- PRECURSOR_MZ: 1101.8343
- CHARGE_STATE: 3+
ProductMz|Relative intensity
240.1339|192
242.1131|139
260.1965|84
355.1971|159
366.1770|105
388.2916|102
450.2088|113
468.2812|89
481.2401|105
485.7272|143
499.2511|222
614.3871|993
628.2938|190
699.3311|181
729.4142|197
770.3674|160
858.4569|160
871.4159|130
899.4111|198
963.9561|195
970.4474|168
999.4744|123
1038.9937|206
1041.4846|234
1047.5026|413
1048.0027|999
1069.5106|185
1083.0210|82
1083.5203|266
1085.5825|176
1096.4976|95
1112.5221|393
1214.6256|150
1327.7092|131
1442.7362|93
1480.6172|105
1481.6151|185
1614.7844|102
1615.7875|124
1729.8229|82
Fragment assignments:
m/z 1048.0027: y19-98^2+ 13C
m/z 614.3871: y5
m/z 1047.5026: y19-98^2+
m/z 1112.5221: b11
m/z 1041.4846: b10
m/z 499.2511: b4
m/z 899.4111: b8
m/z 729.4142: y6
m/z 240.1339: internal-AAP
m/z 628.2938: b5
m/z 699.3311: b6
m/z 1085.5825: y9
m/z 970.4474: b9
m/z 858.4569: y7
m/z 770.3674: b7
m/z 355.1971: internal-PEK
m/z 1214.6256: y10
m/z 485.7272: b9^2+
m/z 242.1131: b2
m/z 1327.7092: y11
m/z 871.4159: a8
m/z 1615.7875: y14 13C
m/z 450.2088: b8^2+
m/z 481.2401: b4-18
m/z 388.2916: y3
m/z 1614.7844: y14
m/z 1096.4976: y19^2+
m/z 1442.7362: y12
m/z 468.2812: internal-PEKL
m/z 260.1965: y2
m/z 1083.0210: y20-98^2+
Candidate sequences:
#1 (ac)-AQKEEAAEAAAPAS(ph)QNGDDLENLEDPEKLK	99%
Modifications: acetylation on the N-terminus and phosphorylation on S14 | Molecular formula: C134H216N37O58P | Calculated mass: 3302.4828 Da | Precursor mass error: -0.5 ppm | Explained intensity: 82% | Species: Mus musculus | Measured neutral mass: 3302.481 Da | Residues the ladder does not order: A1-Q2, K3-E4, P12-N16, G17-D18, N22-L23, P26-E27, L29-K30

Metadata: The sample was taken from Mus musculus.